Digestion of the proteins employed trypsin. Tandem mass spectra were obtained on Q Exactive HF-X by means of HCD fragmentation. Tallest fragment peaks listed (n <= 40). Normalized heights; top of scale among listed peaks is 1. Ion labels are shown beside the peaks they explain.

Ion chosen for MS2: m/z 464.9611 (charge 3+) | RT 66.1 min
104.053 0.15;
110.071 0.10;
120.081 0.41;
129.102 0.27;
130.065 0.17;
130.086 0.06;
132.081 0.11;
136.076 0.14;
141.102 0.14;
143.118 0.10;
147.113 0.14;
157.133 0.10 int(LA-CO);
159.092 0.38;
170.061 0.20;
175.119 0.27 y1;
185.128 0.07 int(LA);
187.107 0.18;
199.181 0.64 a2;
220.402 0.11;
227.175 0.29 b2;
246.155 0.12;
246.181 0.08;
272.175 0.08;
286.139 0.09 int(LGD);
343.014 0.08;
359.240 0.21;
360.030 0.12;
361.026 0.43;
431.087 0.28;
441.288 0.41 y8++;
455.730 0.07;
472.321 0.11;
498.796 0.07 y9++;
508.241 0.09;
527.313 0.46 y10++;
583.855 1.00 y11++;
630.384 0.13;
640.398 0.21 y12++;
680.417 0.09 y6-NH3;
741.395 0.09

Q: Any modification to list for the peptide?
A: Negative.

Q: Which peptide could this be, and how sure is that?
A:
* LLLGDLAPVRGIR, 99%

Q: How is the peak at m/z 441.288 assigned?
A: That's y8++ at m/z 441.288, in other words the last 8 residues (LAPVRGIR), charge 2+.

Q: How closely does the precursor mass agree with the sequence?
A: The theoretical value, m/z 464.9610, yields a relative error of +0.1 ppm.